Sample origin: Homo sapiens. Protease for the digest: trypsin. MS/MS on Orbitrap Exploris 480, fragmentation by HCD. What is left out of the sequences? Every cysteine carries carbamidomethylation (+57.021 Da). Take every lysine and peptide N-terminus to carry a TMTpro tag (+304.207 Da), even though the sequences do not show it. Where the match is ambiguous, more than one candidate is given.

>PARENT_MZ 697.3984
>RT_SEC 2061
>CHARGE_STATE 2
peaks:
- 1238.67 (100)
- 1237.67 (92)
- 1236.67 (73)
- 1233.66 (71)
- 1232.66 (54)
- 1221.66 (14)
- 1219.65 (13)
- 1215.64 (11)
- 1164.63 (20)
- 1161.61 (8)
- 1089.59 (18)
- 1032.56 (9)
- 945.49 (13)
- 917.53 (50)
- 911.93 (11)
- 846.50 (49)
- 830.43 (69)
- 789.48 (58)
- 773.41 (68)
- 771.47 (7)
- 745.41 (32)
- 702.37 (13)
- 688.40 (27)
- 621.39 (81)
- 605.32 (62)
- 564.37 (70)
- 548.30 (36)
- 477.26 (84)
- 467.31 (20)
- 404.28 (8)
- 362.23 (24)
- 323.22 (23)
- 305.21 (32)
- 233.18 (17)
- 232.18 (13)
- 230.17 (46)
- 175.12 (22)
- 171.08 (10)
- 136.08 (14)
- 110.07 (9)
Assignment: GDAGPAGP(ox)K
Probability correct: 90%
Modifications: oxidation on P8
Formula: C48[13C]14H102N12[15N]4O19
Precursor mass error: -2.6 ppm
Intensity explained: 53%
Backbone bonds with an ion: 7 of 8
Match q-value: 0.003
From protein: Collagen alpha-1(I) chain (COL1A1, P02452)
Organism: Homo sapiens
Measured neutral mass: 1392.782 Da
Stretches of unproven order: P8-K9
Identified fragments:
477.26: b2
621.39: y3
564.37: y2
830.43: b7
773.41: b6
605.32: b4
789.48: y5
917.53: y7
846.50: y6
548.30: b3
745.41: a6
305.21: intact tag
688.40: precursor-H2O++
362.23: b1
702.37: b5
171.08: int(GP(ox))
1032.56: y8